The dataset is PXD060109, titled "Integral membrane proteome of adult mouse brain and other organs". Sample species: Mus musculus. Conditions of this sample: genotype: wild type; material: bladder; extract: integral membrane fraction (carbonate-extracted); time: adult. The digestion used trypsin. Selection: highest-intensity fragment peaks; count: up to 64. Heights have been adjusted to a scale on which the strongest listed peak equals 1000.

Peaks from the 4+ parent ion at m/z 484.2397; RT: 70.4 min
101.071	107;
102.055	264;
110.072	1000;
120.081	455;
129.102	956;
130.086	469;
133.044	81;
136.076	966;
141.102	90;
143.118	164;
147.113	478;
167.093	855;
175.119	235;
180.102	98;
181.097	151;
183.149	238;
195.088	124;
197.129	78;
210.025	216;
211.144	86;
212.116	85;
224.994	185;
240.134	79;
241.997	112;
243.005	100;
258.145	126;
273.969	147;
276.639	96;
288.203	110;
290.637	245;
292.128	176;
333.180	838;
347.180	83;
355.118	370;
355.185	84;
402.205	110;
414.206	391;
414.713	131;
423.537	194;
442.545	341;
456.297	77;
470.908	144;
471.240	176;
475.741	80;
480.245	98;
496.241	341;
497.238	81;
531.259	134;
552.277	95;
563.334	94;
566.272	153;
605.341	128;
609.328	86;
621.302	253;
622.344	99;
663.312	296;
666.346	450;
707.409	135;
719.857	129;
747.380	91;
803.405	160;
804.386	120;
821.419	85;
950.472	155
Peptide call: H(cam)C(cam)KPIYQFHGLYGEK, probability 65%; else (cam)-HC(cam)KPIYQFHGLYGEK, probability 25%
The peaks do not settle the modification site.
Species: Mus musculus
Measured neutral mass: 1932.930 Da
Fragment annotation (top candidate): 110.072 imm H | 136.076 imm Y | 129.102 y1-H2O | 167.093 y3 2+ | 333.180 y3 | 147.113 y1 | 130.086 y1-NH3 | 120.081 imm F | 666.346 y6 | 355.118 b2 | 442.545 b10 3+ | 496.241 y4 | 663.312 b10 2+ | 102.055 imm E | 621.302 y10 2+ | 290.637 b4 2+ | 183.149 int(PI-CO) | 423.537 b9 3+ | 292.128 int(YQ) | 803.405 y7 | 950.472 y8 | 566.272 b8 2+ | 531.259 y9-NH3 2+ | 719.857 b11 2+ | 258.145 y2-H2O | 195.088 int(HG) | 402.205 y7 2+ | 101.071 imm Q | 480.245 b11 3+ | 211.144 int(PI) | 609.328 y5 | 347.180 b5 2+ | 133.044 imm C(cam) | 475.741 y8 2+